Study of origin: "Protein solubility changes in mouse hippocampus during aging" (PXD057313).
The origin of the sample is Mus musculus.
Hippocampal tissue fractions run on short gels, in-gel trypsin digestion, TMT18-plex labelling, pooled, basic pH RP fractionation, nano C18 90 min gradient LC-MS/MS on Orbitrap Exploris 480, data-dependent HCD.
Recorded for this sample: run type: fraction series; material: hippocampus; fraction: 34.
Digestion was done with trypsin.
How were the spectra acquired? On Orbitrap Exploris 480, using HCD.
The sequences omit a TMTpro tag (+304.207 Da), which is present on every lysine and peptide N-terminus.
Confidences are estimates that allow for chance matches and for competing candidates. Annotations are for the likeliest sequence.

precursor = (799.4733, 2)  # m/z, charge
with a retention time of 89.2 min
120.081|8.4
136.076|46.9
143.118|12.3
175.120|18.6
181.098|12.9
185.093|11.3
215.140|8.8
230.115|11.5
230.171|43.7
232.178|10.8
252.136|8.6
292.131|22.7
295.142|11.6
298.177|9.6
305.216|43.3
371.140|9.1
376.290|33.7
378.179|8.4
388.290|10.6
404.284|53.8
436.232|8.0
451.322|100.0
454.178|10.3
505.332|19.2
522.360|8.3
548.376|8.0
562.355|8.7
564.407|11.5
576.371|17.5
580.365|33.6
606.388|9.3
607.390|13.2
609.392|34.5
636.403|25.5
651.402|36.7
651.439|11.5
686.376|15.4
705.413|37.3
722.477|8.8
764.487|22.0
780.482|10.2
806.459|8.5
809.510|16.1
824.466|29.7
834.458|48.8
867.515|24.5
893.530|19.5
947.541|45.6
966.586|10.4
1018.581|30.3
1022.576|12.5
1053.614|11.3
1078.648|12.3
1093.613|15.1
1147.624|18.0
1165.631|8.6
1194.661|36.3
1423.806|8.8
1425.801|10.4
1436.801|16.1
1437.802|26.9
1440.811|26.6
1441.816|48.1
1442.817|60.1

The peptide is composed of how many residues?
The peptide is 9 residues long.

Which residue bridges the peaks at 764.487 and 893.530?
Gap 129.043: glutamate (E), residue mass 129.043.

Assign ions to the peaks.
451.32 [y1+] | 404.28 [b1+] | 834.46 [b5+] | 947.54 [b6+] | 305.22 [whole tag] | 705.41 [b4+] | 651.40 [y3+] | 1194.66 [y8+] | 376.29 [a1+] | 580.37 [y2+] | 1018.58 [b7+] | 764.49 [y4+] | 893.53 [y5+] | 505.33 [b2+] | 1147.62 [b8+] | 576.37 [b3+] | 1093.61 [y7+] | 1022.58 [y6+] | 562.36 [y2-H2O+] | 806.46 [a5+] | 548.38 [a3+]

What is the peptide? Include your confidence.
VTAEELAEK
Conf.: very high